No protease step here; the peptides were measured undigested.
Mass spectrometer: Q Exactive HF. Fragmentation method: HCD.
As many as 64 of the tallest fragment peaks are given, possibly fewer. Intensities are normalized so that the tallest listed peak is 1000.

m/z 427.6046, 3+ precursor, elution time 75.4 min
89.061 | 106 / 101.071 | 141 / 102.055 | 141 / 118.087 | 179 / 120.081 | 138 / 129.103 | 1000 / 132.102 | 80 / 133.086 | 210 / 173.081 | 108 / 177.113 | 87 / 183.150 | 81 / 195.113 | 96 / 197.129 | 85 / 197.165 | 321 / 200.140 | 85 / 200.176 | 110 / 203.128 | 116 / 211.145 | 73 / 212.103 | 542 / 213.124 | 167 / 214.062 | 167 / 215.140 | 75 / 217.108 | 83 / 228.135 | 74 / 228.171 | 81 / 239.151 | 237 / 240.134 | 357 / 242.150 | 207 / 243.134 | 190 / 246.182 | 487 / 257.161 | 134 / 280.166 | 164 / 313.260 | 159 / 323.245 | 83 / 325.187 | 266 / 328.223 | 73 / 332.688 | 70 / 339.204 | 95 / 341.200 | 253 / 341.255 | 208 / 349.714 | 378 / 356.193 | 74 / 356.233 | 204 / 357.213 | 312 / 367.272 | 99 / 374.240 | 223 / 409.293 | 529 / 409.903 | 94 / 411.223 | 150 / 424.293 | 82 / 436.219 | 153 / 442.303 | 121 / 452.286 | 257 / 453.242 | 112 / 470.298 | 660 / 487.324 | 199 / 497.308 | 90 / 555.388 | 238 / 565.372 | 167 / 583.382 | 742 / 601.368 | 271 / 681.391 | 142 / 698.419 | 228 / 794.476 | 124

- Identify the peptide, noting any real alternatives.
  - KVIELPNIQKV	confident

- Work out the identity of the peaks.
  m/z 118.087: y1
m/z 246.182: y2
m/z 374.240: y3
m/z 487.324: y4
m/z 601.368: y5
m/z 698.419: y6
m/z 349.714: y6²⁺
m/z 228.171: b2
m/z 341.255: b3
m/z 470.298: b4
m/z 583.382: b5
m/z 794.476: b7
m/z 357.213: y3-NH3
m/z 681.391: y6-NH3
m/z 341.200: y6-NH3²⁺
m/z 211.145: b2-NH3
m/z 323.245: b3-H2O
m/z 452.286: b4-H2O
m/z 565.372: b5-H2O
m/z 200.176: a2
m/z 313.260: a3
m/z 442.303: a4
m/z 555.388: a5
m/z 200.140: NI-CO internal
m/z 212.103: PN internal
m/z 215.140: IE-CO internal
m/z 228.135: NI internal
m/z 242.150: IQ internal
m/z 243.134: IE internal
m/z 257.161: QK internal
m/z 325.187: LPN internal
m/z 356.193: NIQ internal
m/z 101.071: Q immonium
m/z 102.055: E immonium

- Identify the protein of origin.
  Ubiquitin carboxyl-terminal hydrolase 11 (USP11, P51784), residues 182 to 192.

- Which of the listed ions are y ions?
  y1, y2, y3, y4, y5 and y6.

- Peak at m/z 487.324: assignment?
  The identity of the m/z 487.324 peak is y4: the last 4 residues (IQKV), charge 1+.